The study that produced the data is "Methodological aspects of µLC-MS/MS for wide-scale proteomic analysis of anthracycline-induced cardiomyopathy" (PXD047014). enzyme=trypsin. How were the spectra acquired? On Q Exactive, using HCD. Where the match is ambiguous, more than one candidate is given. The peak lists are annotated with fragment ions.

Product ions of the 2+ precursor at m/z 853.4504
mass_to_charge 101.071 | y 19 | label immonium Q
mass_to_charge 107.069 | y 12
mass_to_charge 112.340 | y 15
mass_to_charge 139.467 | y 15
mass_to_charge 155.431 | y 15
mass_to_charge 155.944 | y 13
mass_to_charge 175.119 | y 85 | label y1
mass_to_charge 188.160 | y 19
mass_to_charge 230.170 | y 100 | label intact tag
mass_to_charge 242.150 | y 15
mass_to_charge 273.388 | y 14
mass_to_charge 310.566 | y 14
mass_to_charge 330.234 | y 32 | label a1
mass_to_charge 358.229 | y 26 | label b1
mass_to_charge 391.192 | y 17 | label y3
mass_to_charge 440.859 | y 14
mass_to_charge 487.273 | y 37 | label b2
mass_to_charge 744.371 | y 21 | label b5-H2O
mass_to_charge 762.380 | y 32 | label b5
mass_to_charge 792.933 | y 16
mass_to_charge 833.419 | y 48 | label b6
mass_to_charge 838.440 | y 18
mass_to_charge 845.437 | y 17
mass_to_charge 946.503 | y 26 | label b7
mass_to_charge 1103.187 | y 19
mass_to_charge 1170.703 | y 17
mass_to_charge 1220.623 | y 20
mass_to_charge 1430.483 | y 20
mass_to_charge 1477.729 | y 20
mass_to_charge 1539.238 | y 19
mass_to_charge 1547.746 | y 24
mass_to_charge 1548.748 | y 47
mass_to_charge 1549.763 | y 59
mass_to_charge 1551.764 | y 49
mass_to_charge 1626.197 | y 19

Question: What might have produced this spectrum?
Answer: {"[TMT6plex]-QESTSALLQQSER": "confident, 99%"}

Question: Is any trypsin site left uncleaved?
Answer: No missed sites.

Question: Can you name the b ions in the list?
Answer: b1, b2, b5, b6 and b7.